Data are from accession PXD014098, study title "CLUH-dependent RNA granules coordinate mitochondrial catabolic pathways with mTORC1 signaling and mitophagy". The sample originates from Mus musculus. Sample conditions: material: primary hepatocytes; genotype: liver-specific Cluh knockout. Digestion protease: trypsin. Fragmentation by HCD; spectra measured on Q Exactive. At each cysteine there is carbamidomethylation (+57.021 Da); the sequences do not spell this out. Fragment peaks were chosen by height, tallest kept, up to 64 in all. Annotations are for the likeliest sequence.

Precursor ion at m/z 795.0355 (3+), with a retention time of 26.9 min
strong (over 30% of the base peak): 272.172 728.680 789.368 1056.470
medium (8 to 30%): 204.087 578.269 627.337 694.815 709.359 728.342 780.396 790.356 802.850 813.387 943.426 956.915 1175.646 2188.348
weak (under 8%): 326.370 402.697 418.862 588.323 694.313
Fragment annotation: [(272.172, "y2"), (694.313, "b13 2+"), (694.815, "b13 2+ isotope"), (709.359, "y6"), (728.342, "y20 3+"), (728.680, "y20 3+ isotope"), (780.396, "y7"), (789.368, "prec-NH3 3+"), (813.387, "y15 2+"), (943.426, "b18 2+"), (1056.470, "b20 2+")]
Proposed peptide: AESGQRESRAEGESEAPNPEPR
Est. probability: 90%
Elemental formula: C94H151N33O40
Calculated monoisotopic mass: 2382.0796 Da
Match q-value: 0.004
Protein match: Serine and arginine-rich splicing factor 4 (Srsf4, Q542V3)
Stretches of unproven order: A1-E2, S3-E7, S8-E13, S14-E15, P17-N18, P19-E20, P21-R22